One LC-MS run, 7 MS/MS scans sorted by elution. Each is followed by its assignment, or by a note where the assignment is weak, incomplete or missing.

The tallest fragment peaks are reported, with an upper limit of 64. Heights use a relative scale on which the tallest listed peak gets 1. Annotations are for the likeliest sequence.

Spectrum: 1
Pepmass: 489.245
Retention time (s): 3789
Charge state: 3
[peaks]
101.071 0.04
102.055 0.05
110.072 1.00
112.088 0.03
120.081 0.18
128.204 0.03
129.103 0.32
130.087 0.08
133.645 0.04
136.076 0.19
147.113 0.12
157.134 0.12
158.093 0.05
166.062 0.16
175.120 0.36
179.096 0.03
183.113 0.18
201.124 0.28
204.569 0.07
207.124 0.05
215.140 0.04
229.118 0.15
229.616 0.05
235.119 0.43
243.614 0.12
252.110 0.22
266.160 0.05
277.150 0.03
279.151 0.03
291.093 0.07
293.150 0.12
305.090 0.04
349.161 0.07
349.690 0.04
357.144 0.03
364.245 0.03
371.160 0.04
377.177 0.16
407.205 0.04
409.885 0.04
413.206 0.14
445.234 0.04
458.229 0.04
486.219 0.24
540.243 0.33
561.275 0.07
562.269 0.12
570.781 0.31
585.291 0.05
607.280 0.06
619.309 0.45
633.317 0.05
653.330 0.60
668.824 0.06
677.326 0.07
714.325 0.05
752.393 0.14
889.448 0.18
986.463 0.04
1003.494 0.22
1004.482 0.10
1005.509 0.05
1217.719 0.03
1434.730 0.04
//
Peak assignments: 110.072 is immonium H | 112.088 is immonium R-NH3 | 136.076 is immonium Y | 158.093 is y1-NH3 | 175.120 is y1 | 201.124 is a2 | 207.124 is PH-CO internal | 229.118 is b2 | 235.119 is PH internal | 252.110 is HN internal | 349.161 is b6-NH3^2+ | 377.177 is y3 | 407.205 is b7^2+ | 413.206 is y10^3+ | 445.234 is y7^2+ | 486.219 is PHNH internal | 540.243 is y4 | 562.269 is y9-NH3^2+ | 570.781 is y9^2+ | 585.291 is PHNHV internal | 619.309 is y10^2+ | 653.330 is y5 | 714.325 is b6 | 752.393 is y6 | 889.448 is y7 | 986.463 is y8-NH3 | 1003.494 is y8
Best hit: LDPHNHVLYSN(+0.98)R [99%]

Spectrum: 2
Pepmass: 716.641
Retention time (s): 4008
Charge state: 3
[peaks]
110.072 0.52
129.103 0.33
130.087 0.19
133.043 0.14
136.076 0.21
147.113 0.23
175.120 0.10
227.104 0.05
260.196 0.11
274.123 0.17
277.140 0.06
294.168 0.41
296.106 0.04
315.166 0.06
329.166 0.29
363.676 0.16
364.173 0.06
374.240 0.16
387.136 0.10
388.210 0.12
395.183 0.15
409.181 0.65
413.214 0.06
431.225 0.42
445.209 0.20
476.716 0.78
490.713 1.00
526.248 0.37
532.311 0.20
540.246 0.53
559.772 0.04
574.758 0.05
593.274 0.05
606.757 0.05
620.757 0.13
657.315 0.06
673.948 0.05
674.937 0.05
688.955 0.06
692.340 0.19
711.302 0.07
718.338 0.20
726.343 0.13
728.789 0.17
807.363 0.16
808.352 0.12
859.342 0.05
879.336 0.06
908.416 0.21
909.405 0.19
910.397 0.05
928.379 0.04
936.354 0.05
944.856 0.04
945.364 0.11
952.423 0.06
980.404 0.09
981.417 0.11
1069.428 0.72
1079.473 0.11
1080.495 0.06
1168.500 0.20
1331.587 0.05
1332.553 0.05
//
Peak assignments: 110.072 is immonium H | 129.103 is y1-H2O | 130.087 is y1-NH3 | 133.043 is immonium C(cam) | 136.076 is immonium Y | 147.113 is y1 | 227.104 is PE internal | 260.196 is y2 | 277.140 is b2-NH3 | 294.168 is b2 | 329.166 is b5^2+ | 387.136 is PEC(+57.02) internal | 409.181 is b6^2+ | 413.214 is b3-H2O | 431.225 is b3 | 490.713 is b7^2+ | 540.246 is b8^2+ | 657.315 is b5 | 808.352 is y7 | 859.342 is y14^2+ | 909.405 is y8 | 936.354 is b15-NH3^2+ | 944.856 is b15^2+ | 952.423 is a7 | 980.404 is b7 | 1069.428 is y9 | 1079.473 is b8 | 1168.500 is y10 | 1331.587 is y11
Best hit: HRHPEC(+57.02)YVC(+57.02)TDC(+57.02)GTN(+0.98)LK [85%]; HRHPEC(+57.02)YVC(+57.02)TDC(+57.02)GTNLK at M+1 [15%]

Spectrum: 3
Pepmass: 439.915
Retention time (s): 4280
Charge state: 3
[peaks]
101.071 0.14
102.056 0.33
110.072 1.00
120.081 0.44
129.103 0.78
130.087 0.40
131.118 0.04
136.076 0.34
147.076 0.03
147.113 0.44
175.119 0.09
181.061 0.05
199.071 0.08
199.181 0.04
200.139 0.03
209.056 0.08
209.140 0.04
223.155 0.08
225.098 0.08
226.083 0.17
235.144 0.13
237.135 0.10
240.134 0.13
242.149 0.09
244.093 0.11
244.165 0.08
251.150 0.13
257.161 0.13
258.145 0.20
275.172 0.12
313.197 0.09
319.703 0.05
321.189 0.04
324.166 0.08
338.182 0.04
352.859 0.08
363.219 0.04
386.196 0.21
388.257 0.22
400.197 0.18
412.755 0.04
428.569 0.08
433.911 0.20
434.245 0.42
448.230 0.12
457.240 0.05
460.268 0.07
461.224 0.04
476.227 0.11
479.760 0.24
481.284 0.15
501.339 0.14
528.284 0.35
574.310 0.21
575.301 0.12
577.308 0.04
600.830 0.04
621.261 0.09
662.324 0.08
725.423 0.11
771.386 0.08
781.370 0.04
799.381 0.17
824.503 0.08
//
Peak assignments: 101.071 is immonium Q | 102.056 is a1 | 110.072 is immonium H | 129.103 is y1-H2O | 130.087 is y1-NH3 | 147.113 is y1 | 209.140 is HV-CO internal | 223.155 is LH-CO internal | 225.098 is SH internal | 226.083 is b2-H2O | 237.135 is HV internal | 242.149 is LQ internal | 244.093 is b2 | 251.150 is LH internal | 257.161 is y2-H2O | 258.145 is y2-NH3 | 275.172 is y2 | 319.703 is y5^2+ | 321.189 is y8^3+ | 324.166 is HVS internal | 338.182 is SHI internal | 363.219 is y6^2+ | 388.257 is y3 | 400.197 is b7-H2O^2+ | 412.755 is y7^2+ | 433.911 is prec-H2O^3+ | 461.224 is HVSH internal | 476.227 is b4-H2O | 481.284 is y8^2+ | 501.339 is y4 | 577.308 is b10-H2O^2+ | 662.324 is b6-H2O | 799.381 is b7-H2O | 824.503 is y7
Best hit: ENLHVSHILQK [99%]

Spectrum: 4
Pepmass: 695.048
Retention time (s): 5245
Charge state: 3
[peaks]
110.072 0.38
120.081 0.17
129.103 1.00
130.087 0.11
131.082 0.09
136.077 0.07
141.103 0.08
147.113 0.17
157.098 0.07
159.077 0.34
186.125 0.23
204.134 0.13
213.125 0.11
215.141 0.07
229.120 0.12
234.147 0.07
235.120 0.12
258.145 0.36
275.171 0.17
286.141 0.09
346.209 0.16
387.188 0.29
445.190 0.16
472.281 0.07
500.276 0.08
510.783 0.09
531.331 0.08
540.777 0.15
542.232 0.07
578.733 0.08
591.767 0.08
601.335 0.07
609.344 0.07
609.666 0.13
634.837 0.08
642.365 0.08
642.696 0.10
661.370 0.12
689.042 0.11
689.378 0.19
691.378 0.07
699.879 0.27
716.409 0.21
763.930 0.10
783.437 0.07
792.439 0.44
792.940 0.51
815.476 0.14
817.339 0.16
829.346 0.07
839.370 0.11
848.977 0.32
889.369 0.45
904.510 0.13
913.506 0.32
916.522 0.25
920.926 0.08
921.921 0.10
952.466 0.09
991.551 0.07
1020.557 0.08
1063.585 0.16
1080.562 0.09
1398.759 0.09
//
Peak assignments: 110.072 is immonium H | 120.081 is immonium F | 129.103 is GV-CO internal | 131.082 is y3^2+ | 157.098 is GV internal | 159.077 is b2 | 186.125 is y2-H2O | 204.134 is y2 | 229.120 is VE internal | 258.145 is b3 | 286.141 is GVE internal | 387.188 is b4 | 472.281 is a5 | 500.276 is b5 | 510.783 is b10^2+ | 531.331 is y6 | 634.837 is b12^2+ | 642.365 is y19^3+ | 642.696 is y19^3+ isotope | 661.370 is y20^3+ | 689.042 is prec-H2O^3+ | 689.378 is prec-NH3^3+ | 691.378 is y14-NH3^2+ | 699.879 is y14^2+ | 716.409 is y8 | 763.930 is y15^2+ | 783.437 is y16-H2O^2+ | 792.439 is y16^2+ | 792.940 is y16^2+ isotope | 815.476 is y9 | 848.977 is y17^2+ | 904.510 is y18-H2O^2+ | 913.506 is y18^2+ | 916.522 is y10 | 991.551 is y20^2+ | 1020.557 is b10 | 1063.585 is y11 | 1398.759 is y14
Best hit: TGVELGKPTHFTVNAKAAGKG [99%]

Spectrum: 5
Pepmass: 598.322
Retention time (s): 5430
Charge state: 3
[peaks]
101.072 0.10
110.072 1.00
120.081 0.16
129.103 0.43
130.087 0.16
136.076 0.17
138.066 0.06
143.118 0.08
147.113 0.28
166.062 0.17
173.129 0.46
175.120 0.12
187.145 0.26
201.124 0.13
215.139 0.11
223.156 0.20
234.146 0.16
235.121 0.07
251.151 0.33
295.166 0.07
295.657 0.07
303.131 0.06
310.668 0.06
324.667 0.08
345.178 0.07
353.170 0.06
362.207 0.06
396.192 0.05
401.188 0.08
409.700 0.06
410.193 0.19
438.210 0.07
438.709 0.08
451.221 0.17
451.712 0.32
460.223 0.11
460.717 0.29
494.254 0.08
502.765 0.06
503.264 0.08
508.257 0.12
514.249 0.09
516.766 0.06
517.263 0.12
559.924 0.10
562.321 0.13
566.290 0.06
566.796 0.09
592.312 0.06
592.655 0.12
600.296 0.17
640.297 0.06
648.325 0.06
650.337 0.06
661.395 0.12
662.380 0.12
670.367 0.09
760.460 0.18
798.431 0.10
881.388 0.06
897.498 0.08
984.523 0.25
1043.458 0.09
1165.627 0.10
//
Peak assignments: 101.072 is immonium Q | 110.072 is immonium H | 129.103 is y1-H2O | 130.087 is y1-NH3 | 147.113 is y1 | 173.129 is SL-CO internal | 187.145 is TI-CO internal | 201.124 is SL internal | 215.139 is TI internal | 223.156 is a2 | 234.146 is y2 | 251.151 is b2 | 303.131 is SNT internal | 345.178 is y3-NH3 | 353.170 is b6^2+ | 362.207 is y3 | 401.188 is b7-H2O^2+ | 410.193 is b7^2+ | 451.712 is b8-H2O^2+ | 460.717 is b8^2+ | 508.257 is b9-H2O^2+ | 517.263 is b9^2+ | 562.321 is y5 | 566.796 is b10^2+ | 592.655 is prec-NH3^3+ | 600.296 is b5-H2O | 661.395 is y6 | 760.460 is y7
Best hit: HLQ(+0.98)THSNTIVVSLQSK [95%]; HLQTHSN(+0.98)TIVVSLQSK [5%]

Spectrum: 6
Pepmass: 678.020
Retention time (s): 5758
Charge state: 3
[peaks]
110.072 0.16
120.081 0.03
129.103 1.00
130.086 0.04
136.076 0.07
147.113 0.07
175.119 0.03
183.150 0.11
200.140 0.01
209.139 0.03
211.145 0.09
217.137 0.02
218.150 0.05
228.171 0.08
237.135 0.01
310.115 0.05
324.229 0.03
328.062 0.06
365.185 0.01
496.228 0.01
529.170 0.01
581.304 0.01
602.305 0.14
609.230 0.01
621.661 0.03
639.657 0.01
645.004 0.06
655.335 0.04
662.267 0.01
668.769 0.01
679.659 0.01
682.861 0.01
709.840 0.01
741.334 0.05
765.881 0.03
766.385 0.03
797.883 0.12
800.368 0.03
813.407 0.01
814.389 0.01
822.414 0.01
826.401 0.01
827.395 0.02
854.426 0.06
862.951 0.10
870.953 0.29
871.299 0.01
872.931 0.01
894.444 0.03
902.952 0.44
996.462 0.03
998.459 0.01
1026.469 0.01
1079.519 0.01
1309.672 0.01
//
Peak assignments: 129.103 is y1-H2O | 130.086 is y1-NH3 | 147.113 is y1 | 200.140 is y2-H2O | 211.145 is b2-NH3 | 218.150 is y2 | 228.171 is b2 | 324.229 is PLL internal | 365.185 is y3 | 496.228 is y4 | 602.305 is y15^3+ | 645.004 is y16^3+ | 741.334 is y12^2+ | 765.881 is y13-CH4SO^2+ | 766.385 is y13-CH4SO^2+ isotope | 797.883 is y13^2+ | 854.426 is y14^2+ | 870.953 is y15-CH4SO^2+ | 894.444 is y15-NH3^2+ | 902.952 is y15^2+
Best hit: VKPLLQVSRQEEEMM(+15.99)AK [80%]; VKPLLQVSRQEEEM(+15.99)MAK [15%]

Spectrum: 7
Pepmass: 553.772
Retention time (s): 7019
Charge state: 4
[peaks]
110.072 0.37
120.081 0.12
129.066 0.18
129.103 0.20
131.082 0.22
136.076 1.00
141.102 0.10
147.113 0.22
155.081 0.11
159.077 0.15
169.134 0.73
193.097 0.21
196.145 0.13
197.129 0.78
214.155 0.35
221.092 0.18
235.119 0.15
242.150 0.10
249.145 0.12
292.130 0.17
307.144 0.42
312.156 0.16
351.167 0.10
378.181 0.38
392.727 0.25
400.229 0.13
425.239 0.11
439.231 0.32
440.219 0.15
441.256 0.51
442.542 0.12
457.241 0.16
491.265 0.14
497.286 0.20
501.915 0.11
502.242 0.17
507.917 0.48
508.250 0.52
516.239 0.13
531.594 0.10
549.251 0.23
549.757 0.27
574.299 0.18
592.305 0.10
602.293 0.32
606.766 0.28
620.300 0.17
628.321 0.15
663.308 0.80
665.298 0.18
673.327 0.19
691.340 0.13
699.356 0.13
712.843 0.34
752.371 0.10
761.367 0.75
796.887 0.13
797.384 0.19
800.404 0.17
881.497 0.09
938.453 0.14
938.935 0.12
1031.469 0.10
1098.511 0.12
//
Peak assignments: 110.072 is immonium H | 129.066 is AG internal | 129.103 is y1-H2O | 131.082 is SA-CO internal | 136.076 is immonium Y | 147.113 is y1 | 159.077 is SA internal | 169.134 is PV-CO internal | 193.097 is GY-CO internal | 197.129 is PV internal | 214.155 is a2 | 221.092 is GY internal | 242.150 is b2 | 292.130 is AGY internal | 307.144 is y2 | 312.156 is b3-NH3 | 378.181 is y3 | 425.239 is PVLD internal | 439.231 is b5-H2O | 440.219 is b5-NH3 | 442.542 is y11^3+ | 457.241 is b5 | 491.265 is y4 | 507.917 is y13^3+ | 508.250 is y13^3+ isotope | 531.594 is y14^3+ | 549.251 is y9^2+ | 549.757 is y9^2+ isotope | 592.305 is a6 | 602.293 is b6-H2O | 606.766 is y10^2+ | 620.300 is b6 | 628.321 is y5 | 663.308 is y11^2+ | 673.327 is b7-H2O | 691.340 is b7 | 699.356 is y6 | 712.843 is y12^2+ | 761.367 is y13^2+ | 796.887 is y14^2+ | 797.384 is y14^2+ isotope | 800.404 is y7
Best hit: QISAGYAPVLDC(+57.02)HTAHIAC(+57.02)K [99%]

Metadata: The sample comes from Homo sapiens. Fragmentation by HCD.